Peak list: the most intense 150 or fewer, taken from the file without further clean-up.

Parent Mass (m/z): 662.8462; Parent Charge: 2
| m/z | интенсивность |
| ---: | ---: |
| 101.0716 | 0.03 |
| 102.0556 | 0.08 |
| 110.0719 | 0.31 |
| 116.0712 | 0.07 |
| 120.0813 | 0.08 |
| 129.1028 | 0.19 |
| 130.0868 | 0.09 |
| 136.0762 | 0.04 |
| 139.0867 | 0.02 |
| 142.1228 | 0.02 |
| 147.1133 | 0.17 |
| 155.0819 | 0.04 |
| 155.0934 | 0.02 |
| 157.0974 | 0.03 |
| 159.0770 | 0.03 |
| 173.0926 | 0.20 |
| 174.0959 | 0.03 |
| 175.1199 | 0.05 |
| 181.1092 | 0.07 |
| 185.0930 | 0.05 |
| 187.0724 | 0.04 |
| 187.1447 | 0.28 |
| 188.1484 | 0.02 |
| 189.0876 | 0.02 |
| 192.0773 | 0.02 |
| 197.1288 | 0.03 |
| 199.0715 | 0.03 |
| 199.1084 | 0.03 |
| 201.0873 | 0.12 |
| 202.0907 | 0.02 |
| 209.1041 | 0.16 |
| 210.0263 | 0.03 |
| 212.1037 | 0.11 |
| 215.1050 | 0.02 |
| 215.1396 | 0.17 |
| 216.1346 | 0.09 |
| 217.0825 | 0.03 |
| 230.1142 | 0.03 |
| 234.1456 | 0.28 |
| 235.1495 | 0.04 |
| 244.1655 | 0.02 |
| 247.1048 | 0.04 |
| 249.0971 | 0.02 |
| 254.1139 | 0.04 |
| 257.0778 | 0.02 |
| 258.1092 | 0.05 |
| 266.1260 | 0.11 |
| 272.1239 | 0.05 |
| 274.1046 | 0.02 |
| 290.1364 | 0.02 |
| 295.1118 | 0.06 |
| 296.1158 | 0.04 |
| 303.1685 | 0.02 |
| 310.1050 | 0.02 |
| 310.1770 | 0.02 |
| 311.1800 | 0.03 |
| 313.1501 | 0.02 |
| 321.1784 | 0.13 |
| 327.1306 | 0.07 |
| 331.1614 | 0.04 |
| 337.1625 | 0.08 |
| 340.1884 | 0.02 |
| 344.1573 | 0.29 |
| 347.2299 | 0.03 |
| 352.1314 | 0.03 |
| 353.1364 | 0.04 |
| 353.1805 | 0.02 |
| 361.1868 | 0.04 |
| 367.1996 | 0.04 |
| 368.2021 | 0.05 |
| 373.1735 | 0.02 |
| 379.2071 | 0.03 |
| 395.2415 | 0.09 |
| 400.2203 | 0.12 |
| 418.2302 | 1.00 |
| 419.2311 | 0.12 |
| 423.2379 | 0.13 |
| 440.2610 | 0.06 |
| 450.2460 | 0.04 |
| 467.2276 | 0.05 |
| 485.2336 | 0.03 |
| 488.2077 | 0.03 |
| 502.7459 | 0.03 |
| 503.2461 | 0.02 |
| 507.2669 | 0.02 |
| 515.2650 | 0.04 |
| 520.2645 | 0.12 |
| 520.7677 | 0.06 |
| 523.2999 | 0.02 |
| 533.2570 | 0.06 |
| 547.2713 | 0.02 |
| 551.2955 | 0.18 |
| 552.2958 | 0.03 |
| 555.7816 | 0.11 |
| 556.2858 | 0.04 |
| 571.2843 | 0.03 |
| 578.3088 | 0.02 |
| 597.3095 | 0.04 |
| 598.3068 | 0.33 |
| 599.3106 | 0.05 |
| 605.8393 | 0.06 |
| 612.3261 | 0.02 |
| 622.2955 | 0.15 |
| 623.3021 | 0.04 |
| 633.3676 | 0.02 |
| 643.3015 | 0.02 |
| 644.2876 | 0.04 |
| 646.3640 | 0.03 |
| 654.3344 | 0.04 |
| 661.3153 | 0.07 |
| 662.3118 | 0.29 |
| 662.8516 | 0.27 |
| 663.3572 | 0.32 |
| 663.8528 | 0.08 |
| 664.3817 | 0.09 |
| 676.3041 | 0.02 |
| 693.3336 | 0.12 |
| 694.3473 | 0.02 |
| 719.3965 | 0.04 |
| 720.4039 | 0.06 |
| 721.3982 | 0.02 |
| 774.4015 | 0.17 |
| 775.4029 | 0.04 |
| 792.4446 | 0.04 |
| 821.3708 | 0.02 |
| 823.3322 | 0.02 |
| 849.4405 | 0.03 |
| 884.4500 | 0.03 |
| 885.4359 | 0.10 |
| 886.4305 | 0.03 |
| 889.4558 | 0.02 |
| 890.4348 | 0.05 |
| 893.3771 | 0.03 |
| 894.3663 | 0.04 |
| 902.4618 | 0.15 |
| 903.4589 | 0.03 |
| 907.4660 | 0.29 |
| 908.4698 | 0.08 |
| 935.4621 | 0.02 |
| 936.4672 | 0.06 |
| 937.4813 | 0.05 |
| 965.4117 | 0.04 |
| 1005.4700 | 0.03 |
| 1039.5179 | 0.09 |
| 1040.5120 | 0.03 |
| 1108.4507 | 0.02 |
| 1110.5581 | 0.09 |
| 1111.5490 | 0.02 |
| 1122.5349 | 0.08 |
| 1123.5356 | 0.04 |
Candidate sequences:
1) TLAHQLQDPSSK | confident
Formula: C56H93N17O20
Error: -0.3 ppm
Matched intensity: 60%
Cleavages seen: 11 of 11
Measured neutral mass: 1323.678 Da
Identified fragments:
ion	m/z
y1	147.1133
y2	234.1456
y3	321.1784
y4	418.2302
y5	533.2570
y6++	331.1614
y7	774.4015
y8	902.4618
y9	1039.5179
y9++	520.2645
y10	1110.5581
y10++	555.7816
y11++	612.3261
b2	215.1396
b4	423.2379
b5	551.2955
b7	792.4446
b8	907.4660
y1-H2O	129.1028
y1-NH3	130.0868
y2-H2O	216.1346
y3-H2O	303.1685
y4-H2O	400.2203
y6-H2O	643.3015
y6-NH3	644.2876
y8-H2O	884.4500
y8-NH3	885.4359
y10-NH3++	547.2713
b2-H2O	197.1288
b6-H2O	646.3640
b8-H2O	889.4558
b8-NH3	890.4348
a2	187.1447
a4	395.2415
a5	523.2999
prec-NH3++	654.3344
prec++	662.8516
internal PS-CO	157.0974
internal AH-CO	181.1092
internal PS	185.0930
internal AH	209.1041
internal PSS-H2O	254.1139
internal HQ	266.1260
internal PSS	272.1239
internal AHQ	337.1625
internal HQL	379.2071
internal LAHQ	450.2460
internal QLQD	485.2336
internal HQLQ	507.2669
Q immonium	101.0716
H immonium	110.0719
a2 13C	188.1484
y2 13C	235.1495
y4 13C	419.2311
y9++ 13C	520.7677
b5 13C	552.2958
y10++ 13C	556.2858
prec++ 13C	663.3572
prec++ 13C2	663.8528
y7 13C	775.4029
y8 13C	903.4589
b8 13C	908.4698

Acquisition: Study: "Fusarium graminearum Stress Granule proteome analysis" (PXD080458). Sample from Fusarium graminearum. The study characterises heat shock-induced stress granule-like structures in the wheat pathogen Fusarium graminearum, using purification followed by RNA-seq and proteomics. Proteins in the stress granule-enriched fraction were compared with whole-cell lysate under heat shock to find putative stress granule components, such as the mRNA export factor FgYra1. Peptides were generated by digestion with trypsin. Recorded on Q Exactive.